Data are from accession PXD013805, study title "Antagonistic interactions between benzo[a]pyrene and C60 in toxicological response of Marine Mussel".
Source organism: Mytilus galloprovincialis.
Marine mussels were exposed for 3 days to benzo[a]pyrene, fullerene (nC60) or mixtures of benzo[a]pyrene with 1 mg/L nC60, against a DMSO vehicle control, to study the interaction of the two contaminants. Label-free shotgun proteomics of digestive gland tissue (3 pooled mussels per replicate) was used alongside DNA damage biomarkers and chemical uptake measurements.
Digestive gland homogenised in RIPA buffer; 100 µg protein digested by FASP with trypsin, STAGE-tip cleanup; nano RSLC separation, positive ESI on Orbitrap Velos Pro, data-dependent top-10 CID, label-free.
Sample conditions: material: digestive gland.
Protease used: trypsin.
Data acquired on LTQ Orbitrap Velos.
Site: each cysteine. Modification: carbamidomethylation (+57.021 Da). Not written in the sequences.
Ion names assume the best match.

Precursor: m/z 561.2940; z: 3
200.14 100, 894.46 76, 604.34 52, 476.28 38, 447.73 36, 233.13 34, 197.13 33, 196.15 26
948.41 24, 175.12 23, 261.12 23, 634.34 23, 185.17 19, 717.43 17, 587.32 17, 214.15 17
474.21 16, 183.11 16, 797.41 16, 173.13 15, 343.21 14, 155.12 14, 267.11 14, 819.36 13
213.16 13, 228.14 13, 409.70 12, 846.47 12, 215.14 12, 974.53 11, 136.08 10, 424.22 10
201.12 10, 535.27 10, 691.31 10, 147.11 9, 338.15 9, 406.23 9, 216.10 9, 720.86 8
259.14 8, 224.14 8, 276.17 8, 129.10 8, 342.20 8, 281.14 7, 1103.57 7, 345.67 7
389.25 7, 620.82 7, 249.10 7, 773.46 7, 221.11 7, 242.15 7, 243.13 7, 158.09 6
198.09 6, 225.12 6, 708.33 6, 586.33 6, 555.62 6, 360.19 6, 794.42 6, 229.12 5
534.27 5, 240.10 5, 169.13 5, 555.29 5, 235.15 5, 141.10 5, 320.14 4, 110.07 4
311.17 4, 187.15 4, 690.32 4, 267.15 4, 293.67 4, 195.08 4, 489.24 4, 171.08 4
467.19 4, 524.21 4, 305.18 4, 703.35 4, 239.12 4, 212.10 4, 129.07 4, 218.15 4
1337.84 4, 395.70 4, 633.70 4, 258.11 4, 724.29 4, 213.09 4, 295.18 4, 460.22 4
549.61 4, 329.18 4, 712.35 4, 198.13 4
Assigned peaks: y1+ +R (175.12), y2+ +T (276.17), y3+ +L (389.25), y4+ +S (476.28), y5+ +Q (604.34), y6+ +I (717.43), y7+ +E (846.47), y8+ +Q (974.53), y9+ +E (1103.57), y10++ +H (620.82), y12++ +AE (720.86), b2+ +QI (242.15), b6+ (708.33), y1-NH3+ (158.09), y2-NH3+ (259.14), y5-H2O+ (586.33), y5-NH3+ (587.32), y5-H2O++ (293.67), y12-NH3++ (712.35), b2-H2O+ (224.14), b2-NH3+ (225.12), b3-H2O+ (295.18), b4-H2O+ (424.22), b5-H2O++ (281.14), b6-H2O+ (690.32), b6-NH3+ (691.31), b6-H2O++ (345.67), b7-NH3+ (819.36), b7-H2O++ (409.70), b8-NH3+ (948.41), b8-H2O++ (474.21), a2+ (214.15), precursor-H2O+++ (555.29), precursor-NH3+++ (555.62), internal IQS-H2O (311.17), internal AEH-H2O (320.14), internal IQS (329.18), internal AEH (338.15), internal AEHE (467.19), internal EHEQ (524.21), immonium H (110.07)
Interpretation: QIAEHEQEIQSLTR (99%)
Modified residues: none; Precursor error: +10.1 ppm; Intensity explained: 37%